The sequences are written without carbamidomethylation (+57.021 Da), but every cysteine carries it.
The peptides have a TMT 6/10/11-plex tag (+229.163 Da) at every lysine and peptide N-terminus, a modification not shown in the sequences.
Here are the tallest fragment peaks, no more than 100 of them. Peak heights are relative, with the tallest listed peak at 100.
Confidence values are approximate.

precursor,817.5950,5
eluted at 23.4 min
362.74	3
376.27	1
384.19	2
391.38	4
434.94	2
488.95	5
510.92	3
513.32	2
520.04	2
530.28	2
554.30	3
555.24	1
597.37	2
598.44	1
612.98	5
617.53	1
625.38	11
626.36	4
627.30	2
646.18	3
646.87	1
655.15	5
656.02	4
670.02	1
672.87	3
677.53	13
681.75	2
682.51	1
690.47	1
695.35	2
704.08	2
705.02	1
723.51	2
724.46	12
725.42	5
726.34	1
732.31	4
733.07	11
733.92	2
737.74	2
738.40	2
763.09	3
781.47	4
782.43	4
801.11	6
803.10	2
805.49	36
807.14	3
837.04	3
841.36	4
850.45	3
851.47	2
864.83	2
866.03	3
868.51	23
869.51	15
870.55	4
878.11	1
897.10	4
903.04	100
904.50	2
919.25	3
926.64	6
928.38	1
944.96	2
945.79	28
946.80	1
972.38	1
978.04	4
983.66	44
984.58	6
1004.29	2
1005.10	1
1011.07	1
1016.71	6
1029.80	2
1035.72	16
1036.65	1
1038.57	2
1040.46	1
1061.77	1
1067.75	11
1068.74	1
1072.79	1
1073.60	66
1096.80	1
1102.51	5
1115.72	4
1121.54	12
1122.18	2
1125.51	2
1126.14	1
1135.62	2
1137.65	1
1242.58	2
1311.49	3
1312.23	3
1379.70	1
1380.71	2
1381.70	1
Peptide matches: no reliable match

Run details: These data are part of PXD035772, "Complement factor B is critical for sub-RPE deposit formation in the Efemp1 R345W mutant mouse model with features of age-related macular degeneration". Species: Mus musculus. Proteins were cut into peptides with trypsin. The fragmentation method was CID, and the measurements were made on Orbitrap Fusion Lumos. Expect fragment mass errors of up to 0.5 m/z.